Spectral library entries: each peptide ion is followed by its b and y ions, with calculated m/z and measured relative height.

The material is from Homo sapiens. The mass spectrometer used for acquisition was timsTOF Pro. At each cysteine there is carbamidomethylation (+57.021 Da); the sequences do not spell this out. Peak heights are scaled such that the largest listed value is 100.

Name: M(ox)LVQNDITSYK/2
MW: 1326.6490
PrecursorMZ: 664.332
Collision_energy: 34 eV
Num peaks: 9
310.176 100 y2
360.195 70 b3
397.208 83 y3
498.256 61 y4
840.410 38 y7
931.455 24 b8
968.468 52 y8
1018.487 43 b9
1067.537 30 y9

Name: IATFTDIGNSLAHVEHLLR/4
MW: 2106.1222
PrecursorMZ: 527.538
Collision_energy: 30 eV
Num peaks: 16
452.262 57 y7 2+
534.292 61 b5
538.346 48 y4
544.322 87 y9 2+
587.838 40 y10 2+
644.860 80 y11 2+
649.319 38 b6
667.389 66 y5
673.370 55 y12 2+
729.912 36 y13 2+
766.457 62 y6
787.426 100 y14 2+
837.950 59 y15 2+
903.516 14 y7
911.484 69 y16 2+
974.553 53 y8

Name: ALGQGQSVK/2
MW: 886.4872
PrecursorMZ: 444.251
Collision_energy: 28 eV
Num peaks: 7
242.150 53 b3
333.213 38 y3
461.272 60 y4
518.293 34 y5
646.352 34 y6
703.373 100 y7
816.457 53 y8

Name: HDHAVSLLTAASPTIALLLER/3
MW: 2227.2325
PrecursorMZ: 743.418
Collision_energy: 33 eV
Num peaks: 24
417.246 35 y3
437.233 52 b8 2+
461.189 40 b4
487.756 48 b9 2+
513.321 60 y9 2+
523.275 100 b10 2+
530.330 25 y4
558.793 85 b11 2+
560.258 39 b5
602.309 71 b12 2+
643.414 37 y5
647.290 46 b6
714.451 36 y6
760.374 33 b7
827.535 42 y7
873.458 33 b8
928.583 17 y8
974.505 18 b9
1025.635 26 y9
1045.542 24 b10
1112.667 27 y10
1116.580 35 b11
1183.704 34 y11
1203.612 34 b12